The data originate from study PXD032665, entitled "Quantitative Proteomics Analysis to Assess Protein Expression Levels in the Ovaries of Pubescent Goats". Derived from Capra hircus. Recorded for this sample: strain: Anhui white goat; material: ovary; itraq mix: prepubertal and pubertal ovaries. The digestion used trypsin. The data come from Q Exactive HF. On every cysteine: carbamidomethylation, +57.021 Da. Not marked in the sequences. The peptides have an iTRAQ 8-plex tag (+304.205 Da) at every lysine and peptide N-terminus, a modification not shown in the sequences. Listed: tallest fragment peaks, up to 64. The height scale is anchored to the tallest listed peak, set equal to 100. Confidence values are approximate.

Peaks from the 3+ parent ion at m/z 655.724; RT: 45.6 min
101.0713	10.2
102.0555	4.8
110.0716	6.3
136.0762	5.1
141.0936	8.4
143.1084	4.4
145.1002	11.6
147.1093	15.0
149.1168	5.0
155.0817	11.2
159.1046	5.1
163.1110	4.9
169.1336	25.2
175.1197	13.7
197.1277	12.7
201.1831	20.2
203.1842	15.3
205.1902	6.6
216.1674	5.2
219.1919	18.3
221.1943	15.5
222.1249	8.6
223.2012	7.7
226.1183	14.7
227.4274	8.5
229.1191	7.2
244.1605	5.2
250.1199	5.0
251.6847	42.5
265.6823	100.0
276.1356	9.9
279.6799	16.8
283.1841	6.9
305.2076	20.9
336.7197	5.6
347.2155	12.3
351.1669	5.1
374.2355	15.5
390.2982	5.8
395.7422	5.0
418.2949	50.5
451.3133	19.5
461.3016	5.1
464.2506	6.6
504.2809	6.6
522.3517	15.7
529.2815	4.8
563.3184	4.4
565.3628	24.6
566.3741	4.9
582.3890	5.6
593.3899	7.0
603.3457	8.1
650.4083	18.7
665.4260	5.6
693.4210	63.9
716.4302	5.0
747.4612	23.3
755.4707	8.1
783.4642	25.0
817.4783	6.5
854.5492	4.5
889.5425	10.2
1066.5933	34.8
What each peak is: imm(Q) (101.0713), imm(E) (102.0555), int. PGA (226.1183), y5(2+) (374.2355), a1 (390.2982), b1 (418.2949), y1 (451.3133), y2 (522.3517), b2 (565.3628), y3 (593.3899), y4 (650.4083), a3 (665.4260), b3 (693.4210), y5 (747.4612), b5 (889.5425)
Candidates, best first:
1. IFQPVVETPGAAK - confident, 99%
PTMs: only the fixed ones
Calculated mass: 1964.1556 Da
Matched intensity: 32%
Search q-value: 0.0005
Precursor neutral mass: 1964.150 Da
Residues the ladder does not order: P4-V5, V6-T8